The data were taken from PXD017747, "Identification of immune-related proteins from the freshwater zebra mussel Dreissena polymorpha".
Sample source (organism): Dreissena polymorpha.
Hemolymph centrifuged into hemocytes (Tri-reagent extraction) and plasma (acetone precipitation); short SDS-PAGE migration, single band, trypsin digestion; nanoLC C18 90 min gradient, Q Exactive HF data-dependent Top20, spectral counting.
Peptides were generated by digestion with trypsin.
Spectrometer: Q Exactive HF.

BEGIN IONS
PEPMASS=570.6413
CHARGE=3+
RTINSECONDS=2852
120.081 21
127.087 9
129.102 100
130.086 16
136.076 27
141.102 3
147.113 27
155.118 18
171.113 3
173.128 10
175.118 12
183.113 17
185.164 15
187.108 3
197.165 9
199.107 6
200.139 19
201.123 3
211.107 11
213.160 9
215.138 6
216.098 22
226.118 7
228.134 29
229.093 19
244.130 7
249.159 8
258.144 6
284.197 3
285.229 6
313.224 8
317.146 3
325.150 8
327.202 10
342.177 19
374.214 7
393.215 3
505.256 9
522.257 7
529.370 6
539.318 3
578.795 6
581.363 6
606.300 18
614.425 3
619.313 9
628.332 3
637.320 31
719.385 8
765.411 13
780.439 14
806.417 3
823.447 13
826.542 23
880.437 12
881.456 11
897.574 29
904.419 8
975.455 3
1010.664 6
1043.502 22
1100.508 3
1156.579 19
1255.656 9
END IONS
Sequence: LNNLVLYDKPTYEK
Confidence: secure, 99%
Modified residues: none; Mass error: -0.9 ppm; Share of listed intensity explained: 50%; Cleavages seen: 9 of 13; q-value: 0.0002; Protein match: 40S ribosomal protein S25 (DPMN_079627, A0A9D3YTG2); Location: 43-56; Organism: Dreissena polymorpha; Order taken from the database: L1-N2, P10-E13
Labelled peaks: 129.10 [y1-H2O]; 130.09 [y1-NH3]; 136.08 [Imm-Y]; 147.11 [y1]; 200.14 [a2]; 211.11 [b2-NH3]; 228.13 [b2]; 258.14 [y2-H2O]; 325.15 [b3-NH3]; 327.20 [internal NLV]; 342.18 [b3]; 522.26 [y8^2+]; 578.80 [y9^2+]; 619.31 [y5-H2O]; 628.33 [y10^2+]; 637.32 [y5]; 765.41 [y6]; 880.44 [y7]; 1043.50 [y8]; 1156.58 [y9]; 1255.66 [y10]